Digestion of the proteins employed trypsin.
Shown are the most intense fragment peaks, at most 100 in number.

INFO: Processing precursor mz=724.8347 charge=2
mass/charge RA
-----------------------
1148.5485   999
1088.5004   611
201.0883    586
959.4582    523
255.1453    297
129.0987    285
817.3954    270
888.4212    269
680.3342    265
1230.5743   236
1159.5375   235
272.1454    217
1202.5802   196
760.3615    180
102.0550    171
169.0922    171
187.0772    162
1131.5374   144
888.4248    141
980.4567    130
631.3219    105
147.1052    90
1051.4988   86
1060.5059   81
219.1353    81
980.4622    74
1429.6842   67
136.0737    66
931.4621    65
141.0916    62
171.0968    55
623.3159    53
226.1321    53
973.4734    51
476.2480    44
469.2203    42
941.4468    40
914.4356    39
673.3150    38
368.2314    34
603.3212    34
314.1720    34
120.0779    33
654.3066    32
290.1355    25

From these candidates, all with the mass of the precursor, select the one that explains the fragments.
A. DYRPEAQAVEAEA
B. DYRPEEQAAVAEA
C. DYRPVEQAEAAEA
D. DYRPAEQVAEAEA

C, i.e. DYRPVEQAEAAEA. Per candidate, the matched b and y ions number 3 for A, 3 for B, 8 for C and 4 for D.

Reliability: near certain, 99%
Peak labels: [(102.0550, "Imm-E"), (136.0737, "Imm-Y"), (201.0883, "y2-H2O"), (290.1355, "y3"), (603.3212, "a5"), (631.3219, "b5"), (654.3066, "PVEQAE internal"), (760.3615, "b6"), (888.4212, "b7"), (931.4621, "a8"), (941.4468, "b8-H2O"), (959.4582, "b8"), (1060.5059, "a9"), (1088.5004, "b9"), (1131.5374, "a10"), (1159.5375, "b10"), (1202.5802, "a11"), (1230.5743, "b11")]